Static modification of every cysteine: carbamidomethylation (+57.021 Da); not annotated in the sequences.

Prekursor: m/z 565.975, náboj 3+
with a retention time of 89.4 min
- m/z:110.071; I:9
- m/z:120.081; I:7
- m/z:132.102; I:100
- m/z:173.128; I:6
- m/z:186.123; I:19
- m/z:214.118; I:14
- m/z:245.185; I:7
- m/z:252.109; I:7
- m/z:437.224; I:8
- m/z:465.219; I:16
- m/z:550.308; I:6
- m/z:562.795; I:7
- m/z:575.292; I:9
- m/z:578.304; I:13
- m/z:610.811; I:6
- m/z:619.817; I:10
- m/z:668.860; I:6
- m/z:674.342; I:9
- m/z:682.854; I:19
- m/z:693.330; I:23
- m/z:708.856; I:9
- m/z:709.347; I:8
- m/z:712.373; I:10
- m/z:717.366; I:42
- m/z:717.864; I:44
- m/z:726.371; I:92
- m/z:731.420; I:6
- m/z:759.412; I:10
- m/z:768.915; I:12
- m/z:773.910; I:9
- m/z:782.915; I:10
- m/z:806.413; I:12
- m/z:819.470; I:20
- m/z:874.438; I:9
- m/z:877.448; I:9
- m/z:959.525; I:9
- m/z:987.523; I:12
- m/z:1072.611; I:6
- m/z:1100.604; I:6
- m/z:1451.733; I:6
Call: NVNHLDIAPRYASIL
Match probability: 99%
Calculated mass: 1694.9104 Da | Intensity explained: 79% | Residues the ladder does not order: N1-V2, N3-H4, P9-A12
Peak labels: imm H at 110.071, y1 at 132.102, a2 at 186.123, b2 at 214.118, y2 at 245.185, internal NH at 252.109, a4 at 437.224, b4 at 465.219, a5 at 550.308, internal PRYAS at 575.292, b5 at 578.304, b12-NH3++ at 674.342, b12++ at 682.854, b6 at 693.330, b13-H2O++ at 717.366, b13-NH3++ at 717.864, b13++ at 726.371, b14-H2O++ at 773.910, b14++ at 782.915, b7 at 806.413, y7 at 819.470, b8 at 877.448, y10-H2O at 1100.604, b13 at 1451.733

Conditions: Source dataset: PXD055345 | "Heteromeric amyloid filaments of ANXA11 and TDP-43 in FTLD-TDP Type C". The sample is from Homo sapiens. The sample: material: prefrontal cortex, sarkosyl-insoluble filament extract; clinical group: FTLD-TDP type C; extract: sarkosyl-insoluble, chymotrypsin digest; fraction: 1. Proteins were digested with chymotrypsin. Instrument: Q Exactive Plus; fragmentation: HCD.